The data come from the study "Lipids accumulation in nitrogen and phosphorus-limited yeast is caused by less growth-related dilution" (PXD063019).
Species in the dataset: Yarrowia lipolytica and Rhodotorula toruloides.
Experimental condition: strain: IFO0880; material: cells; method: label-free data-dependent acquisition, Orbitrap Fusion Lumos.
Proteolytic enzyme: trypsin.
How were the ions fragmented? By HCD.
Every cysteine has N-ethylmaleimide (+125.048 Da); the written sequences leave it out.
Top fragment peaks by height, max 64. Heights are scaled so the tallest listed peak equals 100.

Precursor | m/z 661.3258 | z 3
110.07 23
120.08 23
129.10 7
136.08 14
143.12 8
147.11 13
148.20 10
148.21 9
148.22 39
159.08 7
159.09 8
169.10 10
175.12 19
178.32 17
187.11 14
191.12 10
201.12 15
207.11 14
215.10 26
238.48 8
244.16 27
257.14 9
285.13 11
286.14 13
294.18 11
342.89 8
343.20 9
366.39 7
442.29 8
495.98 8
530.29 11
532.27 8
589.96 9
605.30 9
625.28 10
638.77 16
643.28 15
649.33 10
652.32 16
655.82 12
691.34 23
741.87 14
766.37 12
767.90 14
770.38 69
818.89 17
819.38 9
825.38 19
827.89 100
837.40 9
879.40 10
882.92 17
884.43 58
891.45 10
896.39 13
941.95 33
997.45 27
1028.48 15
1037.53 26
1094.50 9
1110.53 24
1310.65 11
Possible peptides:
1. VDIDGTATVLTAHDCAVR: very high, 99%
Chemical formula: C83H136N24O30S
Theoretical neutral mass: 1980.9575 Da
Precursor mass error: -1.0 ppm
Observed mass: 1980.956 Da
Assignments: Imm-H 110.07 | int(GT) 159.08 | y1 175.12 | a2 187.11 | int(TV) 201.12 | b2 215.10 | int(IDG) 286.14 | y16+++ 589.96 | y10++ 605.30 | y11++ 655.82 | y12++ 691.34 | y13++ 741.87 | y14++ 770.38 | y15-H2O++ 818.89 | b15++ 819.38 | y6 825.38 | y15++ 827.89 | y16++ 884.43 | y7 896.39 | y17++ 941.95 | y8 997.45 | y9 1110.53 | y11 1310.65